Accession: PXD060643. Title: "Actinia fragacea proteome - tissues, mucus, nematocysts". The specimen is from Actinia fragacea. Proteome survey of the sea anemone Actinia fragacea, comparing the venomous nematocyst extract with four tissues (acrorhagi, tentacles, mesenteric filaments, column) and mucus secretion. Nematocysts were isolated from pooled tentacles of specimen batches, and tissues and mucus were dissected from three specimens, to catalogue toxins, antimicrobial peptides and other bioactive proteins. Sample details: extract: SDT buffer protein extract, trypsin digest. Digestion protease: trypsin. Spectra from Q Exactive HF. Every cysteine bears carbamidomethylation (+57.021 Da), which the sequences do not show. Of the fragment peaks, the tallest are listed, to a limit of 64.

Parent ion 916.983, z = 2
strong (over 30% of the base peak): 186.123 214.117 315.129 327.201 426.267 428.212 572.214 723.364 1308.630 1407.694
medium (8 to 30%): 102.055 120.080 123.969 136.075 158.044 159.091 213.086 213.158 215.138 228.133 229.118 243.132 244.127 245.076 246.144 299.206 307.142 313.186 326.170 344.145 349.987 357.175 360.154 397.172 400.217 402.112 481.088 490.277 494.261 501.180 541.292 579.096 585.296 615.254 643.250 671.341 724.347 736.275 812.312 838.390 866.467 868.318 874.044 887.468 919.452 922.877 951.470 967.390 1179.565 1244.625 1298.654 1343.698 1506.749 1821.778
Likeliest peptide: NVLVVEDIIDTGATM(ox)VK, secure, 99%
PTMs: oxidation on M15 | Matched intensity: 41% | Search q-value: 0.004 | Precursor neutral mass: 1831.951 Da | Order taken from the database: N1-V2, E6-I8, T11-A13, T14-K17
Ion assignments:
* 327.201 = b3
* 214.117 = b2
* 426.267 = b4
* 186.123 = a2
* 1407.694 = y13
* 1308.630 = y12
* 723.364 = y7
* 951.470 = y9
* 1506.749 = y14
* 1343.698 = y13-CH4SO
* 102.055 = imm E
* 1244.625 = y12-CH4SO
* 838.390 = y8
* 299.206 = a3
* 494.261 = y4
* 344.145 = internal VED